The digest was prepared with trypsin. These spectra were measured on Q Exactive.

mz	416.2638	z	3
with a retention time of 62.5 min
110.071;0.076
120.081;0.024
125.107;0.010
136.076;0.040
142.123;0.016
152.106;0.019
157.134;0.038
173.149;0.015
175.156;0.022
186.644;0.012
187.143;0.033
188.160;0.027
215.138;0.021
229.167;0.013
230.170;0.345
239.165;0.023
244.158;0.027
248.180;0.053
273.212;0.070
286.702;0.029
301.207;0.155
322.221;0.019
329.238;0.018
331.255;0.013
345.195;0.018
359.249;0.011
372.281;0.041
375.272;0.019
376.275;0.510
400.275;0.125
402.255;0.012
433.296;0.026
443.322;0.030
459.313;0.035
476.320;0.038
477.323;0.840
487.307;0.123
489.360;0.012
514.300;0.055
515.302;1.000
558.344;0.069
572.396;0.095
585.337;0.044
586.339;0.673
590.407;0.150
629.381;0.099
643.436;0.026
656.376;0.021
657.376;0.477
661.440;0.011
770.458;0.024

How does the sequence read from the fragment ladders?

Precursor (3+) at m/z 416.2638: neutral mass 1245.770 Da.

y ladder (C-terminus first), start = water + proton (19.018):
y1 376.275: +357.257 = K(+229.16)
y2 477.323: +101.048 = T
y3 590.407: +113.084 = L/I
y4 661.440: +71.033 = A
From: last y ion; to: whole peptide (MH+); difference: 585.34 = a stretch that the mass alone does not identify

b fragments, read from the N-terminus, starting with one proton (1.007):
b1 301.207: +300.200 = A with the terminal +229.16
b2 400.275: +99.068 = V
b3 515.302: +115.027 = D
b4 586.339: +71.037 = A
b5 657.376: +71.037 = A
b6 770.458: +113.082 = L/I
Difference between MH+ less water and the last b ion: 458.31 = possibly K(+229.16) + T

The spectrum matches [+229.1629]-AVDAALTK[+229.1629], whose calculated mass is 1245.770 Da. The steps do not tell L from I, so the letters chosen there are not shown by the ladders.

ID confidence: 0.99
Assigned peaks:
y1+ +K[+229.1629]	376.275
y2+ +T	477.323
y2++	239.165
y3+ +L	590.407
y4+ +A	661.440
b1+ +[+229.1629]-A	301.207
b2+ +V	400.275
b3+ +D	515.302
b4+ +A	586.339
b5+ +A	657.376
b6+ +L	770.458
y1-NH3+	359.249
y2-H2O+	459.313
y3-H2O+	572.396
y3-H2O++	286.702
y4-H2O+	643.436
y4-H2O++	322.221
a1+	273.212
a2+	372.281
a3+	487.307
a4+	558.344
a5+	629.381
internal LT-CO	187.143
internal LT	215.138
cleaved tag	230.170